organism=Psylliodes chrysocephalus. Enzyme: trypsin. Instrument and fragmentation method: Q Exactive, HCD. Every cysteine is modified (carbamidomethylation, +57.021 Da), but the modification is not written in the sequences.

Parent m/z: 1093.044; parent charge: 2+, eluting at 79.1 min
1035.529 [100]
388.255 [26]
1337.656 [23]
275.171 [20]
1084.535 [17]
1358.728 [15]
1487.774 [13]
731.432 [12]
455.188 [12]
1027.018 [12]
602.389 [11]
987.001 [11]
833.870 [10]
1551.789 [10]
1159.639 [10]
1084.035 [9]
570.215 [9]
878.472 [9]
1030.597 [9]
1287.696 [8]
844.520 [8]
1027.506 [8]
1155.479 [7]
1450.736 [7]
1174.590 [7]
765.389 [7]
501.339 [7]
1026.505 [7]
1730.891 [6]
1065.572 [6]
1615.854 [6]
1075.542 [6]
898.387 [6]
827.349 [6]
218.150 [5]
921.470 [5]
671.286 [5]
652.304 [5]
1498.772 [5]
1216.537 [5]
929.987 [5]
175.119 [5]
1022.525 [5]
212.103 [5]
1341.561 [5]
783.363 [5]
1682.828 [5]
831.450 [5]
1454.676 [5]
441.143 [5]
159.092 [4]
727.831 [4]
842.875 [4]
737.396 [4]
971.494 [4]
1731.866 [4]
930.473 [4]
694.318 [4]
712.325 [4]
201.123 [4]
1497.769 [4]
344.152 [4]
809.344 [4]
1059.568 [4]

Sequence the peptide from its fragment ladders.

The precursor sits at m/z 1093.044 with charge 2+, so the neutral mass is 2184.073 Da.

Beginning at water plus a proton (19.018), read the y ions from the C-terminus:
y2 218.150: +199.132 = a gap, perhaps A + K
y3 275.171: +57.021 = G
y4 388.255: +113.084 = L/I
y5 501.339: +113.084 = L/I
y6 602.389: +101.050 = T
y7 731.432: +129.043 = E
y8 844.520: +113.088 = L/I
y9 1030.597: +186.077 = W
y10 1159.639: +129.042 = E
y11 1287.696: +128.057 = Q
y12 1358.728: +71.032 = A
y13 1487.774: +129.046 = E
y14 1615.854: +128.080 = K
y15 1730.891: +115.037 = D
The whole peptide (MH+) lies 454.19 above the last y ion, matching a gap, not read here

b ions, from the N-terminus, starting at a proton (1.007):
b 455.188: +454.181 = a gap, not read here
b 570.215: +115.027 = D
b 827.349: +257.134 = a gap, perhaps A + W, or E + K, or R + T
b 898.387: +71.038 = A
b 1155.479: +257.092 = a gap, perhaps C(+57.02) + P, or E + Q
b 1341.561: +186.082 = W

These steps get as far as [454.181]DKEAQEWLETLLG[199.132], leaving the gaps open. I and L are not distinguished.

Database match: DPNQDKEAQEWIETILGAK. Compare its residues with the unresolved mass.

DPNQ accounts for the 454.181 gap (calc. 454.181).
AK accounts for the 199.132 gap (calc. 199.132).
Peptide mass: 2184.070 Da (calculated).

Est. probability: 99%
What each peak is: y2 218.150; y3 275.171; y4 388.255; y5 501.339; y6 602.389; y7 731.432; y8 844.520; y9 1030.597; y10 1159.639; y11 1287.696; y12 1358.728; y13 1487.774; y14 1615.854; y15 1730.891; y16^2 929.987; y17^2 987.001; y18^2 1035.529; b4 455.188; b5 570.215; b7 827.349; b8 898.387; b10 1155.479; b11 1341.561; b11^2 671.286; b12 1454.676; b12^2 727.831; b14^2 842.875; y2-NH3 201.123; y16-NH3^2 921.470; y18-NH3^2 1027.018; b7-H2O 809.344; b14-H2O^2 833.870; precursor-H2O^2 1084.035; precursor-NH3^2 1084.535; int(PN) 212.103; int(PNQDKE) 712.325; W immonium 159.092